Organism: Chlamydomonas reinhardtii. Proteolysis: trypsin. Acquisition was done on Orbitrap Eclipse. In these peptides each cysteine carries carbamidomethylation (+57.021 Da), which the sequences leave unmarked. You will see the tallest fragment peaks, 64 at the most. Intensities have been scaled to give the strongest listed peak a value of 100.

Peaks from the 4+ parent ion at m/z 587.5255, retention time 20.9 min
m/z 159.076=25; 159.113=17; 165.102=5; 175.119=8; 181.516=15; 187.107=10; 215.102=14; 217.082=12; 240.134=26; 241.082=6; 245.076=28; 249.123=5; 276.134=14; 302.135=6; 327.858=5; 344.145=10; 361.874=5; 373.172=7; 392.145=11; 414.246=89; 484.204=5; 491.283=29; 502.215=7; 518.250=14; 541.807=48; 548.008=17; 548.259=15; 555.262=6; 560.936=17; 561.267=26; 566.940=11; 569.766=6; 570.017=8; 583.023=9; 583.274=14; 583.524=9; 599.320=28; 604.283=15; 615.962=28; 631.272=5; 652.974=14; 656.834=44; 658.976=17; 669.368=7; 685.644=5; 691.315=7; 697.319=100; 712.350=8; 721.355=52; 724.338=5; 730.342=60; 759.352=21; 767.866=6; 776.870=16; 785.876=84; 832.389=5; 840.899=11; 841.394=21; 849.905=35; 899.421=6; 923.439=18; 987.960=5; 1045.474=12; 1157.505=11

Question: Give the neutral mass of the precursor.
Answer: The m/z less the proton mass (1.00728), all multiplied by 4, is 2346.073 Da.

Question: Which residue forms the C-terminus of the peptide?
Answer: Arginine, symbol R.

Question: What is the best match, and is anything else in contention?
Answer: ASVDEFQEEDDTPAKRDPAAR (almost certain, 99%)

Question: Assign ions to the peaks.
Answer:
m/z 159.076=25 b2; 159.113=17 internal SV-CO; 165.102=5 ?; 175.119=8 y1; 181.516=15 ?; 187.107=10 internal SV; 215.102=14 internal VD; 217.082=12 internal DT; 240.134=26 b3-H2O; 241.082=6 ?; 245.076=28 internal DE; 249.123=5 ?; 276.134=14 internal FQ; 302.135=6 internal SVD; 327.858=5 y9+++; 344.145=10 internal VDE; 361.874=5 ?; 373.172=7 b4; 392.145=11 internal DEF; 414.246=89 y4; 484.204=5 b5-H2O; 491.283=29 y9++; 502.215=7 b5; 518.250=14 ?; 541.807=48 y10++; 548.008=17 y19++++; 548.259=15 y19++++ isotope; 555.262=6 ?; 560.936=17 ?; 561.267=26 ?; 566.940=11 y15+++; 569.766=6 y20++++; 570.017=8 y20++++ isotope; 583.023=9 p-H2O++++; 583.274=14 p-NH3++++; 583.524=9 p-NH3++++ isotope; 599.320=28 y11++; 604.283=15 ?; 615.962=28 y16+++; 631.272=5 b6-H2O; 652.974=14 ?; 656.834=44 y12++; 658.976=17 y17+++; 669.368=7 ?; 685.644=5 ?; 691.315=7 ?; 697.319=100 y18+++; 712.350=8 y13-H2O++; 721.355=52 y13++; 724.338=5 ?; 730.342=60 y19+++; 759.352=21 y20+++; 767.866=6 ?; 776.870=16 y14-H2O++; 785.876=84 y14++; 832.389=5 ?; 840.899=11 y15-H2O++; 841.394=21 y15-NH3++; 849.905=35 y15++; 899.421=6 ?; 923.439=18 y16++; 987.960=5 y17++; 1045.474=12 y18++; 1157.505=11 ?